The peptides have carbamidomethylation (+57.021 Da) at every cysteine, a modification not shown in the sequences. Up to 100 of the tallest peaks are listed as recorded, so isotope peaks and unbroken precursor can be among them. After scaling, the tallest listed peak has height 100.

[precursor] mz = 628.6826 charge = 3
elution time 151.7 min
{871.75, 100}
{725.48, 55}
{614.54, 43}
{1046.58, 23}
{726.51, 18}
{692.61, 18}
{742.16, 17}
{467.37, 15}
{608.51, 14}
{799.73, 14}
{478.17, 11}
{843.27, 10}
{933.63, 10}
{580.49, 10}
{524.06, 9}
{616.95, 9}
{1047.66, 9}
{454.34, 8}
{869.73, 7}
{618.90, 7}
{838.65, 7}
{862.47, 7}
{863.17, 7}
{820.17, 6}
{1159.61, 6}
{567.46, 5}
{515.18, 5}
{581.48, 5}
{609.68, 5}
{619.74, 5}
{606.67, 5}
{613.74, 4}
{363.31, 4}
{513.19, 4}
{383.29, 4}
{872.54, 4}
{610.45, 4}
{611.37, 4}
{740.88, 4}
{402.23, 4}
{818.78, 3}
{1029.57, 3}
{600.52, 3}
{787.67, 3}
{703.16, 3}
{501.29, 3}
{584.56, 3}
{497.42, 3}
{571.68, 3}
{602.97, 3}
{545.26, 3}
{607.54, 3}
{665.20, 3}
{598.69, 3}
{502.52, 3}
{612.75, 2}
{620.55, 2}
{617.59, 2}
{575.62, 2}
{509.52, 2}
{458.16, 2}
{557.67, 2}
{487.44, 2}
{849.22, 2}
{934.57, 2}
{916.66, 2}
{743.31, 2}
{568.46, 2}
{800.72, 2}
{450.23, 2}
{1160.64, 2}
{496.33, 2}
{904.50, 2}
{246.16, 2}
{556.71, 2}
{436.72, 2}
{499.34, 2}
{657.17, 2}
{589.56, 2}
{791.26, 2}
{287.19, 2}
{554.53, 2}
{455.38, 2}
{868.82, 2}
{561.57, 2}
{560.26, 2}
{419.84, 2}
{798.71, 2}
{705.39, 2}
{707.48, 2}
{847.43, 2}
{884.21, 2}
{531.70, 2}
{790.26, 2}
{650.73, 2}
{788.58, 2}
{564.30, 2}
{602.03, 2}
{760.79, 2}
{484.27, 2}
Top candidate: [Carbamyl]-VGSDVFERLITGIAHVK - highly likely
Modified residues: carbamylation on the N-terminus | Molecular formula: C84H138N24O25 | Calculated monoisotopic mass: 1883.0265 Da | Explained intensity: 58% | Bonds covered: 12 of 16 | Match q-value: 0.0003 | Order not shown by the fragments: E7-L9, T11-G12, V16-K17
Annotated peaks:
| m/z | ion |
|---|---|
| 383.29 | y3+ |
| 402.23 | b4+ |
| 454.34 | y4+ |
| 455.38 | y4+ 13C |
| 467.37 | b8++ or y9-H2O++ |
| 501.29 | b5+ |
| 524.06 | b9++ |
| 567.46 | y5+ |
| 568.46 | y5+ 13C |
| 580.49 | b10++ |
| 618.90 | y11++ |
| 692.61 | y12++ |
| 725.48 | y7+ |
| 726.51 | y7+ 13C |
| 742.16 | y13++ |
| 799.73 | y14++ |
| 820.17 | b15++ |
| 838.65 | y8+ |
| 843.27 | y15++ |
| 871.75 | y16++ |
| 933.63 | b8+ or y9-H2O+ |
| 1029.57 | b9-NH3+ |
| 1046.58 | b9+ |
| 1047.66 | b9+ 13C |
| 1159.61 | b10+ |
| 1160.64 | b10+ 13C |

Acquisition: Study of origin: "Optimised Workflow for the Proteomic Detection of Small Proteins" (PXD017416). Sampled organism(s): Bacillus subtilis subsp. subtilis str. 168. Experimental condition: strain: 168 trp+; material: cells; extract: Lys-C digest; method: LTQ Orbitrap Elite, CID. The spectra were recorded with CID fragmentation. Fragment tolerance: 0.5 m/z.